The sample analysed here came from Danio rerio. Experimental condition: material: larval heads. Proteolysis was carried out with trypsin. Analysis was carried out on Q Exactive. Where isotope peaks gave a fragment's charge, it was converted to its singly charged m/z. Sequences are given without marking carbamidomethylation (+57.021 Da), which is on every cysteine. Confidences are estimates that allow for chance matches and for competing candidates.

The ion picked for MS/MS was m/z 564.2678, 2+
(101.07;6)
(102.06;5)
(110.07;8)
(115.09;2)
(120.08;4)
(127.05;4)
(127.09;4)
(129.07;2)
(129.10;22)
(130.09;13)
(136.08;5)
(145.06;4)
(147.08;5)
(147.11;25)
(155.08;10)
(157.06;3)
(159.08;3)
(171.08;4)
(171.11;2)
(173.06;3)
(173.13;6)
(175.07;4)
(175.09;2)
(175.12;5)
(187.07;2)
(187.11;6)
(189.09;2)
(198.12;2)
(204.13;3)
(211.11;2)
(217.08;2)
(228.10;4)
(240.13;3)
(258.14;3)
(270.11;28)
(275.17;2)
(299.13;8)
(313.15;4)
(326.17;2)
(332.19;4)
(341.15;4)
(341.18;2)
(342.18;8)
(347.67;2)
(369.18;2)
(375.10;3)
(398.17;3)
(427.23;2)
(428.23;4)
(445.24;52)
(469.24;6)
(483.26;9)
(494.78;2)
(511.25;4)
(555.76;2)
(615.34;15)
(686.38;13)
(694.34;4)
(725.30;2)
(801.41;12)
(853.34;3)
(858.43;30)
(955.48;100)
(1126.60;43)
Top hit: GDPGDAGLP(+15.99)GQK (probable, 90%)
Modifications: oxidation on P9
Molecular formula: C46H74N14O19
Explained intensity: 70%
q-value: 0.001
Observed mass: 1126.521 Da
Peak assignments: Q immonium at 101.07, int PG-CO at 127.09, int AG at 129.07, y1-H2O at 129.10, y1-NH3 at 130.09, a2 at 145.06, y1 at 147.11, int PG at 155.08, int DA-CO at 159.08, int P(+15.99)G at 171.08, int GL at 171.11, b2 at 173.06, int DA at 187.07, y2-NH3 at 258.14, b3 at 270.11, y2 at 275.17, int P(+15.99)GQ at 299.13, y3 at 332.19, int PGDA at 341.15, int GLP(+15.99)G at 341.18, int PGDAG at 398.17, y4-H2O at 427.23, y4 at 445.24, y10-H2O^2 at 469.24, int PGDAGL at 511.25, prec-NH3^2 at 555.76, y6 at 615.34, y7 at 686.38, y8 at 801.41, y9 at 858.43, y10 at 955.48